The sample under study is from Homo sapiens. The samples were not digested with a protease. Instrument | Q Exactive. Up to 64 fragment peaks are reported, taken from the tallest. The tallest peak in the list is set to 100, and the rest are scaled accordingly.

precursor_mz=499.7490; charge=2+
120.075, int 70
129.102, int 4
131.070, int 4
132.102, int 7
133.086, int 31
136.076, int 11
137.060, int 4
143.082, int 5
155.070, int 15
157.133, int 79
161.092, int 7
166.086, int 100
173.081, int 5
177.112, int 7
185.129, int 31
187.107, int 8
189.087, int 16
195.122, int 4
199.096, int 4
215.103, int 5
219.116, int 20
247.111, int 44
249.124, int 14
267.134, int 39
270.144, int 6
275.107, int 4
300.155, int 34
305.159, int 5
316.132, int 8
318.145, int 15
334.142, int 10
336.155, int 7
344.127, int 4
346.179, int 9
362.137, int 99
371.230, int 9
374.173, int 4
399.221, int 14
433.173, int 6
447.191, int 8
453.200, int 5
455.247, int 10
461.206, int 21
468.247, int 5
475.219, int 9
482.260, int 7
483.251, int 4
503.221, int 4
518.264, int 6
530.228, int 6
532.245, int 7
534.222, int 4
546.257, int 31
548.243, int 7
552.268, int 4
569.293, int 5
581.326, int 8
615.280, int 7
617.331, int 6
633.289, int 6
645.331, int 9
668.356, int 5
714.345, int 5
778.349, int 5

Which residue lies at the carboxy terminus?
The residue is phenylalanine (F).

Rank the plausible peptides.
ALDVM[+15.9949]VSTF
Estimated probability: 99%

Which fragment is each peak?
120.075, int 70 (?)
129.102, int 4 (?)
131.070, int 4 (?)
132.102, int 7 (?)
133.086, int 31 (?)
136.076, int 11 (?)
137.060, int 4 (?)
143.082, int 5 (?)
155.070, int 15 (?)
157.133, int 79 (a2)
161.092, int 7 (?)
166.086, int 100 (y1)
173.081, int 5 (?)
177.112, int 7 (?)
185.129, int 31 (b2)
187.107, int 8 (?)
189.087, int 16 (?)
195.122, int 4 (?)
199.096, int 4 (?)
215.103, int 5 (?)
219.116, int 20 (?)
247.111, int 44 (?)
249.124, int 14 (y2-18)
267.134, int 39 (y2)
270.144, int 6 (?)
275.107, int 4 (?)
300.155, int 34 (b3)
305.159, int 5 (?)
316.132, int 8 (internal-M[+15.9949]VS-18)
318.145, int 15 (?)
334.142, int 10 (internal-M[+15.9949]VS)
336.155, int 7 (y3-18)
344.127, int 4 (?)
346.179, int 9 (internal-VM[+15.9949]V)
362.137, int 99 (internal-DVM[+15.9949])
371.230, int 9 (a4)
374.173, int 4 (?)
399.221, int 14 (b4)
433.173, int 6 (?)
447.191, int 8 (?)
453.200, int 5 (?)
455.247, int 10 (?)
461.206, int 21 (internal-DVM[+15.9949]V)
468.247, int 5 (?)
475.219, int 9 (internal-LDVM[+15.9949])
482.260, int 7 (b5-64)
483.251, int 4 (?)
503.221, int 4 (?)
518.264, int 6 (a5)
530.228, int 6 (?)
532.245, int 7 (?)
534.222, int 4 (?)
546.257, int 31 (b5)
548.243, int 7 (?)
552.268, int 4 (?)
569.293, int 5 (?)
581.326, int 8 (b6-64)
615.280, int 7 (?)
617.331, int 6 (a6)
633.289, int 6 (?)
645.331, int 9 (b6)
668.356, int 5 (b7-64)
714.345, int 5 (b7-18)
778.349, int 5 (?)

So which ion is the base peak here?
The peak at m/z 166.086 is the ion y1, which here means the last residue (F), charge 1+.

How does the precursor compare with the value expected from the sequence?
The expected m/z is 499.7468, making the error +4.4 ppm.

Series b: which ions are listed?
b2, b3, b4, b5 and b6.

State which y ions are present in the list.
y1 and y2.